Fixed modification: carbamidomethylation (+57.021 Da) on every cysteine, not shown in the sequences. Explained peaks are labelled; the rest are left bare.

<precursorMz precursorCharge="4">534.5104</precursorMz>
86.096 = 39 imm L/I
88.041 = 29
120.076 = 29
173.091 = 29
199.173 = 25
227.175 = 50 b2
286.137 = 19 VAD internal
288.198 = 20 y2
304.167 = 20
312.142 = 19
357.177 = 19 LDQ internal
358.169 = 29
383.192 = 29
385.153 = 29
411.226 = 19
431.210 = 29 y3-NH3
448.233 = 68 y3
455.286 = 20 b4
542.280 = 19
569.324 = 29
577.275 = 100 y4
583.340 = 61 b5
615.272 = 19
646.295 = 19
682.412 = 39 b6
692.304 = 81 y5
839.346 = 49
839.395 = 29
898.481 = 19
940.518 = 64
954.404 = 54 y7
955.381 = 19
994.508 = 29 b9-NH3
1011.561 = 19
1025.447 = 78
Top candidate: ILLDQVEEAVADFDECIR
Confidence: 99%
Next best: -
PTMs: only the fixed ones
Chemical formula: C92H147N23O33S
Calculated mass: 2134.0252 Da
Precursor mass error: -6.0 ppm
Share of listed intensity explained: 50%
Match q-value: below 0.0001
From protein: Mitochondrial import receptor subunit TOM70 (TOMM70, O94826)
Organism: Homo sapiens

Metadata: Sample: Homo sapiens. Sample conditions: material: induced pluripotent stem cells; strain: 32R1-P32. Digestion enzyme: trypsin. The measurements were made on TripleTOF 5600.